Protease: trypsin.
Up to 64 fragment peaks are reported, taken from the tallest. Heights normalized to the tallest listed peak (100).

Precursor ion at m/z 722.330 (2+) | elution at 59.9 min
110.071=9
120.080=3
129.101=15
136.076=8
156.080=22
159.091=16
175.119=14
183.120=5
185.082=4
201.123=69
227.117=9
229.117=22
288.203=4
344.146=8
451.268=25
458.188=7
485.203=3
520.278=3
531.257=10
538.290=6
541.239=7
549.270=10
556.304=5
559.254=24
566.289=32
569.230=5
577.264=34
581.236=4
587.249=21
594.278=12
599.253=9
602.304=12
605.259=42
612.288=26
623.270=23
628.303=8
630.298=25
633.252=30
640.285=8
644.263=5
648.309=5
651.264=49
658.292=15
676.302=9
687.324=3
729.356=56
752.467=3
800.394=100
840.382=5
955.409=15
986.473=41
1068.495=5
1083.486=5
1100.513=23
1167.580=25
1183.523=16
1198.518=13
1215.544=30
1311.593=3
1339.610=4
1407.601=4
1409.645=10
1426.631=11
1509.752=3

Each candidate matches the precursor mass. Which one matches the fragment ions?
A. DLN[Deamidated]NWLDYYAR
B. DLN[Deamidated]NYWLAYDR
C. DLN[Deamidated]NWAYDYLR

Option: C; peptide: DLN[Deamidated]NWAYDYLR. Matched b and y fragment ions: 10 for A, 7 for B and 13 for C.

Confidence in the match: firm, 99%
Peaks accounted for:
136.08 → Y immonium
159.09 → W immonium
175.12 → y(1)
201.12 → a(2)
229.12 → b(2)
288.20 → y(2)
344.15 → b(3)
451.27 → y(3)
458.19 → b(4)
549.27 → y(4)-NH3
566.29 → y(4)
644.26 → b(5)
729.36 → y(5)
800.39 → y(6)
986.47 → y(7)
1083.49 → y(8)-NH3
1100.51 → y(8)
1198.52 → y(9)-NH3
1215.54 → y(9)
1311.59 → y(10)-NH3